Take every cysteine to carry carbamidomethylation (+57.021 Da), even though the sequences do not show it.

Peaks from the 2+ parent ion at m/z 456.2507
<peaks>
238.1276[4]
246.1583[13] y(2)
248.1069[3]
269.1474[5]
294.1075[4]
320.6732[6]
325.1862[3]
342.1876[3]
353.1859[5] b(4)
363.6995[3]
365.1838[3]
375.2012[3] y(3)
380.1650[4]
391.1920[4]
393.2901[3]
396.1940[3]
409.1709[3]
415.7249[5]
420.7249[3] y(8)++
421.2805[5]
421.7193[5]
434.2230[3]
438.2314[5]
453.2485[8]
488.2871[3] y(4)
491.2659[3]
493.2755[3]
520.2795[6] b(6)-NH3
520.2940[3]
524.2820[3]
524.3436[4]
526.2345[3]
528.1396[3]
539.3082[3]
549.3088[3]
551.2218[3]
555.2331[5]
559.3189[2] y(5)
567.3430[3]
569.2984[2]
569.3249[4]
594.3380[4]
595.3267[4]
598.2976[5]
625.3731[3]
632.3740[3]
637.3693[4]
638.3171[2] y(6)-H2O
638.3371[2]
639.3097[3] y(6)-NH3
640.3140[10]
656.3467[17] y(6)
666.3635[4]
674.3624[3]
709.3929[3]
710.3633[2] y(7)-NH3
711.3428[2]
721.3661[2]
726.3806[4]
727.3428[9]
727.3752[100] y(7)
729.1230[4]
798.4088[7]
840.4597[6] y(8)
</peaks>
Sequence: AIAN[-17.0265]ALEAR
Chance of being right: 0.75
Measured neutral mass: 910.487 Da

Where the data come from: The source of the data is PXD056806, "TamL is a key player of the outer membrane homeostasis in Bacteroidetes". Species: Flavobacterium johnsoniae. Conditions of this sample: medium: CYE medium. Digest: trypsin. These spectra were measured on timsTOF Pro.